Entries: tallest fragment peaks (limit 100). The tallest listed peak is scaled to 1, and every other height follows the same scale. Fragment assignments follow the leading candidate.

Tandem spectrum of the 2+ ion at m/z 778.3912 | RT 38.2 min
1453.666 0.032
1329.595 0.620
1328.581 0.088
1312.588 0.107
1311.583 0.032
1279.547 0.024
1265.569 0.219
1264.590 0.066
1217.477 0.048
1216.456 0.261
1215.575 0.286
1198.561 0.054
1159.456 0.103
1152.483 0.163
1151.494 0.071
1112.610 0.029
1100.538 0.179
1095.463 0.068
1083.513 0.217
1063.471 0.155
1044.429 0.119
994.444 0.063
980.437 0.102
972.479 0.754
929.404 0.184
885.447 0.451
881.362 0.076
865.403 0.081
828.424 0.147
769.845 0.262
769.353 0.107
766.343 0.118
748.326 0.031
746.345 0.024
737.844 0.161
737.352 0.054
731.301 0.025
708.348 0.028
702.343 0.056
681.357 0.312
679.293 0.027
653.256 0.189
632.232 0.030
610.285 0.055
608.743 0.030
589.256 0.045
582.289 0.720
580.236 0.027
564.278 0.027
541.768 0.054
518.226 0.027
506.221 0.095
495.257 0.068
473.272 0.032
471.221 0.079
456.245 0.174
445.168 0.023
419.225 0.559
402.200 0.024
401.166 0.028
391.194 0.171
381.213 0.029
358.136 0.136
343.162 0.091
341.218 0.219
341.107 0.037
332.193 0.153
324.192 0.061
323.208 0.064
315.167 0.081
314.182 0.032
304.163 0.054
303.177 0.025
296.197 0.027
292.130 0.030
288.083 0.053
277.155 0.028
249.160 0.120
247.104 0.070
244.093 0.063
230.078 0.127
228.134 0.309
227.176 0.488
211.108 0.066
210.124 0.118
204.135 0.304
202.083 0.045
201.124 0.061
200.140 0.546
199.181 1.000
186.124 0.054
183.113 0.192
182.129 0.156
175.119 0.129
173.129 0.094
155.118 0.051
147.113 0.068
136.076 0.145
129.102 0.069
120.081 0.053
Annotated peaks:
199.181 a2
972.479 y9
582.289 y5
419.225 y4
200.140 internal-LN-CO
227.176 b2
885.447 y8
681.357 y6
228.134 internal-LN
204.135 y2
1215.575 y11
341.218 b3
1083.513 y10-NH3
1100.538 y10
456.245 b4
332.193 y3
828.424 y7
136.076 Imm-Y
358.136 internal-NDQ
230.078 internal-ND
1312.588 y12-NH3
343.162 internal-LND
315.167 y3-NH3
471.221 internal-LNDQ
129.102 y1-H2O
147.113 y1
323.208 b3-H2O
244.093 internal-DQ
324.192 b3-NH3
541.768 y10-H2O++
304.163 internal-GFV
186.124 y2-H2O
120.081 Imm-F
202.083 internal-ND-CO
314.182 y3-H2O
292.130 internal-SGF
564.278 y5-H2O
402.200 y4-NH3
445.168 internal-NDQS
Possible sequences: {"LLNDQSGFVYSQGK": "confident"}
Mods: none
Molecular formula: C69H106N18O23
Calculated monoisotopic mass: 1554.7678 Da
Cleavages seen: 12 of 13
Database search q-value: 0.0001
Taxon: Synechocystis sp.
Neutral mass: 1554.768 Da
Stretches of unproven order: none

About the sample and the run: The analysed material came from Synechocystis sp. PCC 6803 substr. GT-I. Experimental condition: strain: PCC 6803 substrain GT-I; material: cells; medium: BG-11; setting: turbidostat photobioreactor, artificial day-night light regime, 7% CO2. The digestion used trypsin. The peptide ions were fragmented by HCD; the mass spectrometer was Q Exactive HF.